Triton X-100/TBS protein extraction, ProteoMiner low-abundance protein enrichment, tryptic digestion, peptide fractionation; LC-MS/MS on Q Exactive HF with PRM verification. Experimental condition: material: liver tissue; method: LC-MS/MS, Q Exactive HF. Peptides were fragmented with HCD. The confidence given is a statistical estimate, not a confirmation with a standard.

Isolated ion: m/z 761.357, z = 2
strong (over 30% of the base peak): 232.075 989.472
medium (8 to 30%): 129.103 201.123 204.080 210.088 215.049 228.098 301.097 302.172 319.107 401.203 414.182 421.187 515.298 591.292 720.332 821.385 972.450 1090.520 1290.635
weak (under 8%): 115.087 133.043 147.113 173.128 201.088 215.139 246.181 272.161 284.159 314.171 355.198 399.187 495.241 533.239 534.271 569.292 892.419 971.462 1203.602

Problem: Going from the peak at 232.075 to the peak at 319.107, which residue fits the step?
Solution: Gap of 87.032 observed, consistent with residue mass 87.032 for serine (S).

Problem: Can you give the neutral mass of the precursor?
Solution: Neutral mass: 1520.699 Da; formula: (m/z − 1.00728) × 2.

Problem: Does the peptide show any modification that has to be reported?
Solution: Yes. Modification entry: carbamidomethylation on C2 and carbamidomethylation on C12.

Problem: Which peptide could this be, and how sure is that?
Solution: AC[Carbamidomethyl]SLTPATEGLC[Carbamidomethyl]NK
Confidence in the match: firm
Alternative assignments: -

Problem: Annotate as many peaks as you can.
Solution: 129.103 = y(1)-H2O, 133.043 = immonium C(cam), 147.113 = y(1), 173.128 = internal-SL-CO, 201.123 = internal-SL, 204.080 = a(2), 215.139 = internal-LT, 232.075 = b(2), 284.159 = internal-SLT-H2O, 301.097 = b(3)-H2O, 302.172 = internal-SLT, 319.107 = b(3), 399.187 = internal-PATE, 401.203 = internal-TEGL, 414.182 = b(4)-H2O, 421.187 = y(3), 495.241 = y(9)^2, 533.239 = b(5), 534.271 = y(4), 569.292 = internal-PATEGL, 591.292 = y(5), 720.332 = y(6), 821.385 = y(7), 892.419 = y(8), 971.462 = y(9)-H2O, 972.450 = y(9)-NH3, 989.472 = y(9), 1090.520 = y(10), 1203.602 = y(11), 1290.635 = y(12)

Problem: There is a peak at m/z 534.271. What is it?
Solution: m/z 534.271 is y(4): the last 4 residues (LCNK), charge 1+.

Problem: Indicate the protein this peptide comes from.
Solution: Glyoxylate reductase/hydroxypyruvate reductase (GRHPR, Q9UBQ7), residues 215 to 228.

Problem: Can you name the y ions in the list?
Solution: y1, y3, y4, y5, y6, y7, y8, y9, y10, y11 and y12.

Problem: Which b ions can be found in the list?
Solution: b2, b3 and b5.